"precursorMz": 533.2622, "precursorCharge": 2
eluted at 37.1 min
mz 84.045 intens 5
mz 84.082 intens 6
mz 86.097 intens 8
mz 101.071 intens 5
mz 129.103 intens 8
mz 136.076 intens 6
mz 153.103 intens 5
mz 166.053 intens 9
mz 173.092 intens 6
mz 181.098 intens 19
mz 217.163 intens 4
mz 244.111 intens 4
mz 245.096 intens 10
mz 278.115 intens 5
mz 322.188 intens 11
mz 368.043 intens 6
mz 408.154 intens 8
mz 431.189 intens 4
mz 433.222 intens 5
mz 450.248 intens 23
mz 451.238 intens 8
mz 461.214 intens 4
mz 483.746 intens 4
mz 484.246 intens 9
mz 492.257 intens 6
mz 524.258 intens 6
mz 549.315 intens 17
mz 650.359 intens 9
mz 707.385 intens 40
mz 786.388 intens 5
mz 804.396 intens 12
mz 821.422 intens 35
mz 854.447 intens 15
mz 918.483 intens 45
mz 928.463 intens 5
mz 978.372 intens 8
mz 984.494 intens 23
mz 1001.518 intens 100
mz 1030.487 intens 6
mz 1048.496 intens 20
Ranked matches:
  M(ox)PNGTVQRF 99%
Mods: oxidation on M1
Chemical formula: C45H72N14O14S
Calculated monoisotopic mass: 1064.5073 Da
Precursor mass error: +2.4 ppm
Cleavages seen: 7 of 8
Precursor neutral mass: 1064.510 Da
Stretches of unproven order: R8-F9
Fragment annotation:
84.045 → Q-17 immonium
101.071 → Q immonium
181.098 → b2-64
245.096 → b2
322.188 → y2
433.222 → y3-17
450.248 → y3
524.258 → parent-18^2
549.315 → y4
650.359 → y5
707.385 → y6
804.396 → y7-17
821.422 → y7
918.483 → y8

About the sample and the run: The biological source of the sample is Homo sapiens. Experimental condition: extract: MHC class I immunoprecipitated peptides. Take into account that no protease digestion was applied to these peptides. Analysis was carried out on orbitrap.